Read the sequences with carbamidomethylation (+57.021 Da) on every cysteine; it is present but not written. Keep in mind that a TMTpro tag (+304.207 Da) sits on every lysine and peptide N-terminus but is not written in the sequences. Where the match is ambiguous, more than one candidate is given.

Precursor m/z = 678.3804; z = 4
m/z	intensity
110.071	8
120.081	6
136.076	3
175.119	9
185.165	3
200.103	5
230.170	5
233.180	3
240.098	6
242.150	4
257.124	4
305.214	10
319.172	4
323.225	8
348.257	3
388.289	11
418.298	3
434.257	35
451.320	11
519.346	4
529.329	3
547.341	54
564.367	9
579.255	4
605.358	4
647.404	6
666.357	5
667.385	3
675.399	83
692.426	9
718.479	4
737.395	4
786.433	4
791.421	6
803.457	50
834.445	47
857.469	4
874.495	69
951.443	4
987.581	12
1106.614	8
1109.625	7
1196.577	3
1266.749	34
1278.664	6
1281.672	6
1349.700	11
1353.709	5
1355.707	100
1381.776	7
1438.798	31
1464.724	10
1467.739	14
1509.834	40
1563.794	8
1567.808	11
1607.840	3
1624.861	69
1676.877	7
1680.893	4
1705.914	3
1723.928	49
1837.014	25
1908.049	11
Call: EIQQALVDAGDKPATFVGSR
Confidence in the match: 0.99
Modifications: only the fixed ones
Formula: C107[13C]14H198N28[15N]4O37
Calculated monoisotopic mass: 2709.4947 Da
Share of listed intensity explained: 70%
Backbone bonds with an ion: 16 of 19
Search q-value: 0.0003
Organism: Rattus norvegicus
Precursor neutral mass: 2709.492 Da
Stretches of unproven order: T15-V17, G18-S19
Ions assigned:
| m/z | ion |
|---|---|
| 120.081 | immonium F |
| 175.119 | y1 |
| 200.103 | internal-QA |
| 242.150 | internal-IQ |
| 257.124 | internal-QQ |
| 305.214 | whole tag |
| 319.172 | y3 |
| 434.257 | b1 |
| 519.346 | a2 |
| 529.329 | b2-H2O |
| 547.341 | b2 |
| 605.358 | internal-GDK |
| 647.404 | a3 |
| 666.357 | y6 |
| 675.399 | b3 |
| 737.395 | y7 |
| 786.433 | b4-NH3 |
| 803.457 | b4 |
| 834.445 | y8 |
| 857.469 | b5-NH3 |
| 874.495 | b5 |
| 987.581 | b6 |
| 1266.749 | y9 |
| 1381.776 | y10 |
| 1438.798 | y11 |
| 1509.834 | y12 |
| 1607.840 | y13-NH3 |
| 1624.861 | y13 |
| 1705.914 | y14-H2O |
| 1723.928 | y14 |
| 1837.014 | y15 |
| 1908.049 | y16 |

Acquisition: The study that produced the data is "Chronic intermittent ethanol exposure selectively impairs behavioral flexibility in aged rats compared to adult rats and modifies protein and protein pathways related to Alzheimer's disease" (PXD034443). Material from Rattus norvegicus was analysed. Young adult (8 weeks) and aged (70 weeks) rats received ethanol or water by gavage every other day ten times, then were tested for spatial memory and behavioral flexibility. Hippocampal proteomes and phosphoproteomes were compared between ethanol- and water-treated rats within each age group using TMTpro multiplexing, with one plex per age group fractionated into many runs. For digestion, trypsin was used. Source instrument: Q Exactive HF.